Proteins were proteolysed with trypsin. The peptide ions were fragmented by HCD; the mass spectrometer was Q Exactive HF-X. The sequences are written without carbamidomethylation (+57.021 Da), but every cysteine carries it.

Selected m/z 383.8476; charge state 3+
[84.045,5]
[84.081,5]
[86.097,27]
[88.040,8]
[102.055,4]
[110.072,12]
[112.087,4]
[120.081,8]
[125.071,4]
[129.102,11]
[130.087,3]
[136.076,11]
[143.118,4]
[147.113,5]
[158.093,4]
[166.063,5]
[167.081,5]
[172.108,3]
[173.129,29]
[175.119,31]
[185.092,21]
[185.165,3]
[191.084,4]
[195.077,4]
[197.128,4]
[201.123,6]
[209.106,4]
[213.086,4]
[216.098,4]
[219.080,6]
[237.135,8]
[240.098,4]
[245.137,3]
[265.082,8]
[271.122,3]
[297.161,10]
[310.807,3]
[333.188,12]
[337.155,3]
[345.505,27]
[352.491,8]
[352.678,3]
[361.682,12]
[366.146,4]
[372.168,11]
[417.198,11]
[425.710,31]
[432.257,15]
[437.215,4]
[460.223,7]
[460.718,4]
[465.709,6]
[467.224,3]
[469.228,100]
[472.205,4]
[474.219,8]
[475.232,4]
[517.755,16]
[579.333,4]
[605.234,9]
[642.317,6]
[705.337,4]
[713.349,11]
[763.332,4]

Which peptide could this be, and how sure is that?
DPSQERFDR 99%

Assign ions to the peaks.
y7 2+ (469.228), y1 (175.119), y6 2+ (425.710), y8 3+ (345.505), a2 (185.092), y8 2+ (517.755), y5 2+ (361.682), y6-NH3 2+ (417.198), y4 2+ (297.161), a1 (88.040), F immonium (120.081), y7-H2O 2+ (460.223), E-H2O immonium (84.045), R-NH3 immonium (112.087), y5-NH3 (705.337), b2 (213.086), y3 (437.215), y7-NH3 2+ (460.718), E immonium (102.055), y1-NH3 (158.093), b2-H2O (195.077), SQ internal (216.098), y5-H2O 2+ (352.678)